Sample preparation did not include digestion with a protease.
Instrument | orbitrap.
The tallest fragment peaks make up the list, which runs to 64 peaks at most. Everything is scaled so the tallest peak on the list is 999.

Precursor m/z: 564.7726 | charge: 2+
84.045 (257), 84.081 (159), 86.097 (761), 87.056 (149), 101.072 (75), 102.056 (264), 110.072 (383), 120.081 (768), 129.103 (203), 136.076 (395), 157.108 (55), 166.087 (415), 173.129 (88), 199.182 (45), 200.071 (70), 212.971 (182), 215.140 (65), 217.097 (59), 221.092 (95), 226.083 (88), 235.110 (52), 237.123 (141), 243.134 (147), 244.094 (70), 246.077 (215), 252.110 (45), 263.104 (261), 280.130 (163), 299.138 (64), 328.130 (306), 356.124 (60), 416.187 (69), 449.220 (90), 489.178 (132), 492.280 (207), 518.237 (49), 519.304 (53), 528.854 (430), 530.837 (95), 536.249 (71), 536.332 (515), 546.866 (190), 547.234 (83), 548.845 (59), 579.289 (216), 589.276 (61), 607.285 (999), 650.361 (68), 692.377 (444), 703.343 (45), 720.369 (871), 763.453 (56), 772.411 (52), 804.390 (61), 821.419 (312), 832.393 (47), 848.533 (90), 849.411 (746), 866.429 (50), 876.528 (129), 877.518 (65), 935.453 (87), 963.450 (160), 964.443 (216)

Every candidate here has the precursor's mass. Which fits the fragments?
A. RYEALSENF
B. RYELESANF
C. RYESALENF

Option: C; peptide: RYESALENF.

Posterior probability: 99%
Marked peaks:
166.087 y1
280.130 y2
449.220 b3
536.249 b4
607.285 b5
720.369 b6
849.411 b7
963.450 b8
263.104 y2-NH3
518.237 b4-H2O
589.276 b5-H2O
703.343 b6-NH3
832.393 b7-NH3
579.289 a5
692.377 a6
821.419 a7
215.140 internal LE-CO
226.083 internal EN-H2O
243.134 internal LE
244.094 internal EN
84.045 imm E-H2O
86.097 imm L/I
87.056 imm N
102.056 imm E
120.081 imm F
136.076 imm Y